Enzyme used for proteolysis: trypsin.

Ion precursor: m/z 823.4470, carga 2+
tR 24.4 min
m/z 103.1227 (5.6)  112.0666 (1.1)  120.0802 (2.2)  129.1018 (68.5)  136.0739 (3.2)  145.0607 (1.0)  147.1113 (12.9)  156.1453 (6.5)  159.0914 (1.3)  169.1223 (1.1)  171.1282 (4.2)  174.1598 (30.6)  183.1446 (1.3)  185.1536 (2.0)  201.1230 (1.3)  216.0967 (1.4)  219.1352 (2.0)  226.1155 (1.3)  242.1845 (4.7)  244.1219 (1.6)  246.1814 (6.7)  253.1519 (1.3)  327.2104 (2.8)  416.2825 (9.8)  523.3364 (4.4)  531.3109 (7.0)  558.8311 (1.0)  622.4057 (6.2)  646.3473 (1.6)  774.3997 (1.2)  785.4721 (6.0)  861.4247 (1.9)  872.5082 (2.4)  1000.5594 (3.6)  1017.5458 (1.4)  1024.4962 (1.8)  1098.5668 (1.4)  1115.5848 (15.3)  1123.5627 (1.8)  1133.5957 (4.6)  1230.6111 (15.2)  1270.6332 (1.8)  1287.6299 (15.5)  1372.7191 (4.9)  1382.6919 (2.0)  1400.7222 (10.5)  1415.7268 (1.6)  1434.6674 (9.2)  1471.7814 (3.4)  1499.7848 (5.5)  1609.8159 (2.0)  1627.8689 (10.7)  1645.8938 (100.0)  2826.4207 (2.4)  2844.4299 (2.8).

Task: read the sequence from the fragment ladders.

The uncharged mass of the precursor at m/z 823.4470 (2+) is 1644.879 Da.

y series read C-terminus first; origin at water plus a proton (19.018):
y1 147.1113: +128.0935 = K
y2 246.1814: +99.0701 = V
y4 416.2825: +170.1011 = a mass that would fit A + V, or G + L/I
y5 531.3109: +115.0284 = possibly D
y6 646.3473: +115.0364 = D
y7 774.3997: +128.0524 = Q
y8 861.4247: +87.0250 = S
y9 1024.4962: +163.0715 = Y
y10 1123.5627: +99.0665 = V
Remainder from the last y ion to MH+: 522.32 = an unread stretch

Start at 1.007 (a proton) and follow the b series from the N-terminus:
b? 523.3364: +522.3291 = an unread stretch
b? 622.4057: +99.0693 = V
b? 785.4721: +163.0664 = Y
b? 872.5082: +87.0361 = S
b? 1000.5594: +128.0512 = Q
b? 1115.5848: +115.0254 = D
b? 1230.6111: +115.0263 = possibly D
b? 1287.6299: +57.0188 = G
b? 1400.7222: +113.0923 = L/I
b? 1499.7848: +99.0626 = V
Subtracting water and the last b ion from MH+: 128.09 = K

So far the sequence reads [522.3291]VYSQD[115.0263]GLVK, with masses in place of the unread parts. I and L are not distinguished.

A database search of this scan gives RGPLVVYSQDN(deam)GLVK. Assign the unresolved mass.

522.3291 Da is RGPLV, whose residues add up to 522.328.
115.0263 Da is N(deam), whose residues add up to 115.027.
Total: 1644.884 Da calculated, 1644.879 Da from the precursor.

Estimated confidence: 99%
Assignments:
* 129.1018 = y1-H2O
* 136.0739 = Imm-Y
* 147.1113 = y1
* 246.1814 = y2
* 416.2825 = y4
* 523.3364 = b5
* 531.3109 = y5
* 622.4057 = b6
* 646.3473 = y6
* 774.3997 = y7
* 785.4721 = b7
* 861.4247 = y8
* 872.5082 = b8
* 1000.5594 = b9
* 1024.4962 = y9
* 1098.5668 = b10-NH3
* 1115.5848 = b10
* 1123.5627 = y10
* 1230.6111 = b11
* 1287.6299 = b12
* 1372.7191 = a13
* 1382.6919 = b13-H2O
* 1400.7222 = b13
* 1415.7268 = y13-NH3
* 1471.7814 = y14-H2O
* 1499.7848 = b14
* 1645.8938 = parent